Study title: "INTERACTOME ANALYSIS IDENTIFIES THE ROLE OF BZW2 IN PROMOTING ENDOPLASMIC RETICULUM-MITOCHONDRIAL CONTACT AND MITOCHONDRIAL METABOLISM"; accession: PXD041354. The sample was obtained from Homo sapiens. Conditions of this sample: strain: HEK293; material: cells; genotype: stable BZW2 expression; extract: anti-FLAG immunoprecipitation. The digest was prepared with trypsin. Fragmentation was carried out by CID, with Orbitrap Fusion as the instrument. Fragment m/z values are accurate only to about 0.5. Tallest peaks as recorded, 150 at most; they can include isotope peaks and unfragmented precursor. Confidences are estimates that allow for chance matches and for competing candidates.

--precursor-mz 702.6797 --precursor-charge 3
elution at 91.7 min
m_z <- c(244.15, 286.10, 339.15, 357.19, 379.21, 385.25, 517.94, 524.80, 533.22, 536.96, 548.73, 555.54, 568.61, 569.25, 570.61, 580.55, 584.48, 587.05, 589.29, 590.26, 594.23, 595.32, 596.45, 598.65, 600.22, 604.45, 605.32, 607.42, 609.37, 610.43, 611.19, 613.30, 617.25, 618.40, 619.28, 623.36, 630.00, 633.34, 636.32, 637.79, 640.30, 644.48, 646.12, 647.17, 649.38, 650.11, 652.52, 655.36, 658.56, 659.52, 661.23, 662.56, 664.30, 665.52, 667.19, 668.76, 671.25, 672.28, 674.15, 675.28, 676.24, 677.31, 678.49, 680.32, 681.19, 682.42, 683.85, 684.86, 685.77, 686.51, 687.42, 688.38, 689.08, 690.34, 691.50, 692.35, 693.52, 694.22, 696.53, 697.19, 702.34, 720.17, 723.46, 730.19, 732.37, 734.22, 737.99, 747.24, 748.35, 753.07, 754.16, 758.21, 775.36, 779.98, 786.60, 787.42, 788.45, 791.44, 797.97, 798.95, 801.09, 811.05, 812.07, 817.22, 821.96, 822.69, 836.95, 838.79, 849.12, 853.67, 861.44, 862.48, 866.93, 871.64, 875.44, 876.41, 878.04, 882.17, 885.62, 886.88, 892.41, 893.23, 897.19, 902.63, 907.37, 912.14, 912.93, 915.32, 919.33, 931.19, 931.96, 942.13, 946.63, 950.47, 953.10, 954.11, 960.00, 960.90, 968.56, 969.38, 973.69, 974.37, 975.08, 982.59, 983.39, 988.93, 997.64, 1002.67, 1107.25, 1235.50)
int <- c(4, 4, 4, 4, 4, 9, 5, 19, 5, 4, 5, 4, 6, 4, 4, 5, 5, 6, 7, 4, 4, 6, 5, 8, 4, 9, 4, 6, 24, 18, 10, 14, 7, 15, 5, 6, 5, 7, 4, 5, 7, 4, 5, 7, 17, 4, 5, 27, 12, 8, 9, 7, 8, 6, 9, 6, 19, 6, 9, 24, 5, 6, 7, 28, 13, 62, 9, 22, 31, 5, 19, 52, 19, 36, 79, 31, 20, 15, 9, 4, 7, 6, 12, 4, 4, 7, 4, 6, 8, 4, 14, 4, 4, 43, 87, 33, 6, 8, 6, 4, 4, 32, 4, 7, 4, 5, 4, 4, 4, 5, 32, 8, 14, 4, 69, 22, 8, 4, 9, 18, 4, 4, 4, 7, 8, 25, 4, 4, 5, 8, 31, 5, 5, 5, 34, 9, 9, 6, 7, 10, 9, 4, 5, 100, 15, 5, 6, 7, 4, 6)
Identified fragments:
- 982.59: y16²⁺
- 875.44: y14²⁺
- 811.05: y13²⁺
- 931.96: y15²⁺
- 680.32: y11²⁺ or y5-H2O
- 754.16: y12²⁺
- 613.30: b10²⁺
- 973.69: y16-H2O²⁺
- 385.25: y6²⁺
- 600.22: b5
- 357.19: b3
- 244.15: b2
Ranked matches:
#1 (carb)-VTLENFYSNLIAQHEER: 75%
Neutral mass: 2105.017 Da